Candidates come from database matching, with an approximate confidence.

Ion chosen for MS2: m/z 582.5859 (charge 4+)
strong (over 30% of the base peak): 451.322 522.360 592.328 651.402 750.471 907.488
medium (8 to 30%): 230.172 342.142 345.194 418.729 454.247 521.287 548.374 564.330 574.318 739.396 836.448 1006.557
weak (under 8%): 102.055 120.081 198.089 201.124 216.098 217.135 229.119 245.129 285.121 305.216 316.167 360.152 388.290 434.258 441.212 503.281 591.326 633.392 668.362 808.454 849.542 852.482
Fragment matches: [(451.322, "y1 +K[+304.2071]"), (522.360, "y2 +A"), (651.402, "y3 +E"), (750.471, "y4 +V"), (849.542, "y5 +V"), (434.258, "b1 +[+304.2071]-E"), (521.287, "b2 +S"), (592.328, "b3 +A"), (836.448, "b5 +PF"), (907.488, "b6 +A"), (1006.557, "b7 +V"), (633.392, "y3-H2O"), (503.281, "b2-H2O"), (574.318, "b3-H2O"), (564.330, "a3"), (808.454, "a5"), (198.089, "int(NT-H2O)"), (201.124, "int(TV)"), (216.098, "int(NT)"), (217.135, "int(PF-CO)"), (229.119, "int(VE)"), (245.129, "int(PF)"), (316.167, "int(APF)"), (360.152, "int(GSNT)"), (102.055, "imm(E)"), (120.081, "imm(F)"), (305.216, "whole tag")]
Interpretation: [+304.2071]-ESAPFAVIGSNTVVEAK[+304.2071] (secure, 99%)
Formula: C92[13C]14H173N21[15N]4O32
Calculated mass: 2326.3030 Da
Mass error: +5.0 ppm
Matched intensity: 78%
Measured neutral mass: 2326.314 Da

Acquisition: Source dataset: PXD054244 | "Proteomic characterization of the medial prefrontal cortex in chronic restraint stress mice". Sample from Mus musculus. For digestion, trypsin was used. MS instrument: Orbitrap Fusion Lumos.